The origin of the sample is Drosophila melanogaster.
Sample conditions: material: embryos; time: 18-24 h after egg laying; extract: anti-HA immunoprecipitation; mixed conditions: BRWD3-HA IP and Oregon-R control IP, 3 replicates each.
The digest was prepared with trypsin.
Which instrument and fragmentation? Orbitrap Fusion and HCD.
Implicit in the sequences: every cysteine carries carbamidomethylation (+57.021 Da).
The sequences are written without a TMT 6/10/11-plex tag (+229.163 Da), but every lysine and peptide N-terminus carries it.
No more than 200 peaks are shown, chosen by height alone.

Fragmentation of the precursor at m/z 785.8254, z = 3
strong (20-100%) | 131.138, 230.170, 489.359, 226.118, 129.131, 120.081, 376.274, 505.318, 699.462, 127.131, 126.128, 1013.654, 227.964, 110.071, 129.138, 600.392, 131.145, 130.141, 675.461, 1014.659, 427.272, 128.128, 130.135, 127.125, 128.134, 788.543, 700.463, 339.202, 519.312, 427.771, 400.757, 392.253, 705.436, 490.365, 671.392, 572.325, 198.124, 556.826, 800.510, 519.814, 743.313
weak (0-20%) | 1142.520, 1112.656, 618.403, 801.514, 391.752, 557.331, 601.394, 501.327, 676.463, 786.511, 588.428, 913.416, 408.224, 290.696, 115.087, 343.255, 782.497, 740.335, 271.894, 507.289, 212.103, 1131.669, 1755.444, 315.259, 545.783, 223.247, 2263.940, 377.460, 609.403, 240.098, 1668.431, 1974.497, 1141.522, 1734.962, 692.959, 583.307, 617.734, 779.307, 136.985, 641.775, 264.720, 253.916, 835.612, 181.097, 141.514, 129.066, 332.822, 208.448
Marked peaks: 126.128 = reporter; 127.125 = reporter; 127.131 = reporter; 128.128 = reporter; 128.134 = reporter; 129.131 = reporter; 129.138 = reporter; 130.135 = reporter; 130.141 = reporter; 131.138 = reporter; 131.145 = reporter; 230.170 = intact tag; 339.202 = int LPQ; 376.274 = y1; 489.359 = y2; 490.365 = y2 M+1; 501.327 = b3; 588.428 = y3; 600.392 = b4; 601.394 = b4 M+1; 675.461 = y4; 676.463 = y4 M+1; 699.462 = b5; 700.463 = b5 M+1; 782.497 = b6-H2O; 788.543 = y5; 800.510 = b6; 801.514 = b6 M+1; 1013.654 = y7; 1014.659 = y7 M+1; 1112.656 = b10-H2O
Best candidate: TLGVVTATTGVLPQLSVIK
How sure: almost certain
PTMs: only the fixed ones
Error: -0.4 ppm
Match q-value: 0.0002
Measured neutral mass: 2354.454 Da
Residues the ladder does not order: T1-G3, A7-L12, P13-Q14